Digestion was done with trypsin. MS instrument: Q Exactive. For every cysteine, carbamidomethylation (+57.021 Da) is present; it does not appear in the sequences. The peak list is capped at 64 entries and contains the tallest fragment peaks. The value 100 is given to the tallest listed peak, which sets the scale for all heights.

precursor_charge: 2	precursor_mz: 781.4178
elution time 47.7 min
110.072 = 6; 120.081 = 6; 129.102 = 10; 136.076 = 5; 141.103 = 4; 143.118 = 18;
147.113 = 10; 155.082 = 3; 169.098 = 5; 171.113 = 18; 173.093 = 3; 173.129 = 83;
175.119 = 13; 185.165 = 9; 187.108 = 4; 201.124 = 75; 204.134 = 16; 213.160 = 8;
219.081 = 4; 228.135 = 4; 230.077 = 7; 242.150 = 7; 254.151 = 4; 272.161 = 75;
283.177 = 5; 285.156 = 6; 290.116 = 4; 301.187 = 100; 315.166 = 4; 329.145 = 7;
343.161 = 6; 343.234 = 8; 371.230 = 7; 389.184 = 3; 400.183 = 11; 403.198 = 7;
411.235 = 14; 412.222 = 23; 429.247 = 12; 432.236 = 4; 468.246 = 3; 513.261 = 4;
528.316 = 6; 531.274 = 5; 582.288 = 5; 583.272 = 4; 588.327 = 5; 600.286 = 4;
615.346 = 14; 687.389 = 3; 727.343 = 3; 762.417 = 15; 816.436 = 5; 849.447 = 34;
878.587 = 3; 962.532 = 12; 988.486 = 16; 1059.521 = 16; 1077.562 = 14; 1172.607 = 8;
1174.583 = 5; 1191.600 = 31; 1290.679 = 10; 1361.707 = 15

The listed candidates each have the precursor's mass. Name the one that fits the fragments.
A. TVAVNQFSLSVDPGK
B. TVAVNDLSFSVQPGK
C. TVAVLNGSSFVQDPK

B = TVAVNDLSFSVQPGK.

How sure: 99%
What each peak is:
| m/z | ion |
|---|---|
| 301.187 | y3+ |
| 173.129 | a2+ |
| 201.124 | b2+ |
| 272.161 | b3+ |
| 849.447 | y8+ |
| 1191.600 | y11+ |
| 412.222 | y4-NH3+ |
| 143.118 | internal VA-CO |
| 171.113 | internal VA |
| 204.134 | y2+ |
| 762.417 | y7+ |
| 1361.707 | y13+ |
| 615.346 | y6+ |
| 411.235 | y4-H2O+ |
| 1077.562 | y10+ |
| 962.532 | y9+ |
| 429.247 | y4+ |
| 400.183 | internal AVND |
| 1290.679 | y12+ |
| 129.102 | y1-H2O+ |
| 147.113 | y1+ |
| 343.234 | a4+ |
| 329.145 | internal VND |
| 230.077 | internal ND |
| 371.230 | b4+ |
| 285.156 | internal AVN |
| 343.161 | internal NDL |
| 120.081 | imm(F) |
| 528.316 | y5+ |
| 283.177 | y3-H2O+ |
| 1174.583 | y11-NH3+ |
| 582.288 | b6-H2O+ |
| 583.272 | b6-NH3+ |
| 228.135 | internal VQ |
| 315.166 | internal SVQ |
| 254.151 | b3-H2O+ |
| 187.108 | y2-NH3+ |
| 468.246 | b5-NH3+ |
| 155.082 | internal PG |